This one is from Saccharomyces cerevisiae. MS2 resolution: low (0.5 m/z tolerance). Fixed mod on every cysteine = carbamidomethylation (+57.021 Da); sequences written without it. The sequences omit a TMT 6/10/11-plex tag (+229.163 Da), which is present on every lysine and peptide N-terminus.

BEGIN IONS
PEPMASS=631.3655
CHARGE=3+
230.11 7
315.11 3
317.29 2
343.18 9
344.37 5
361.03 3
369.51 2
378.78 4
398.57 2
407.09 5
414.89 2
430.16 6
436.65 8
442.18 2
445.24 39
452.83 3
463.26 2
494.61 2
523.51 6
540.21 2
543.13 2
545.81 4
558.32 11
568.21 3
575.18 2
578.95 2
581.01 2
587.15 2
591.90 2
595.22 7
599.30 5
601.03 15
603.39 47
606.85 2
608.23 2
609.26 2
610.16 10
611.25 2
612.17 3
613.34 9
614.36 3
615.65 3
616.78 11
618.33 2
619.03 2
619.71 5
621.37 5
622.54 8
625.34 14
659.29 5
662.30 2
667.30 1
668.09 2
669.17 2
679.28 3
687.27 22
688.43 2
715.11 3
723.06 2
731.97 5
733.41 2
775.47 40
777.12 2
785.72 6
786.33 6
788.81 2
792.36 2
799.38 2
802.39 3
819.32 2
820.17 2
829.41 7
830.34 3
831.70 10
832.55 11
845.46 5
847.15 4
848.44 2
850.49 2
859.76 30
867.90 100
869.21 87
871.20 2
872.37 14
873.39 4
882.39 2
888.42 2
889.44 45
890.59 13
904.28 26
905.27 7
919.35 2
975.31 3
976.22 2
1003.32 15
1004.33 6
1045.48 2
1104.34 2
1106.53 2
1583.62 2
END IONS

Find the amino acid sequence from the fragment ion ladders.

At charge 3+, a precursor m/z of 631.3655 gives a neutral mass of 1891.075 Da.

We read the y series from the C-terminus, starting from water plus a proton (19.018):
y(n) 679.28: +660.26 = a stretch of undetermined residues
y(n) 792.36: +113.08 = L/I
y(n) 889.44: +97.08 = P
y(n) 1045.48: +156.04 = maybe R, or G + V; order not shown
Between the last y ion and the whole peptide (MH+): 846.60 = a stretch of undetermined residues

Series: b; read from: N-terminus; start: a proton (1.007):
b1 343.18: +342.17 = L/I with the terminal +229.16
b2 430.16: +86.98 = S
b3 558.32: +128.16 = Q
b4 687.27: +128.95 = E
b6 904.28: +217.01 = maybe C(+57.02) + G; order not shown
b7 1003.32: +99.04 = V

From b 687.27, y 1045.48 and the neutral mass: 160.34 = C(+57.02)
From b 904.28, y 1045.48 and the neutral mass: 56.67 = G

That gives LSQECGVPL<gap 660.26>; these steps do not settle the rest. Any L could be I.

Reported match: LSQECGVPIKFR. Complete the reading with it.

660.26 = K[TMT6plex]FR (calculated 660.427)
Peptide mass: 1891.076 Da (calculated).

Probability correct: 0.99
Assignments: a1 315.11, b1 343.18, b2 430.16, y5++ 445.24, b6++ 452.83, b3 558.32, y8++ 603.39, parent-H2O+++ 625.34, y3-NH3 662.30, y3 679.28, b4 687.27, b4 isotope 688.43, y10++ 731.97, y11++ 775.47, y4 792.36, b11++ 859.76, y5-NH3 872.37, y5-NH3 isotope 873.39, y5 889.44, y5 isotope 890.59, b6 904.28, b6 isotope 905.27, b7 1003.32, b7 isotope 1004.33, y7 1045.48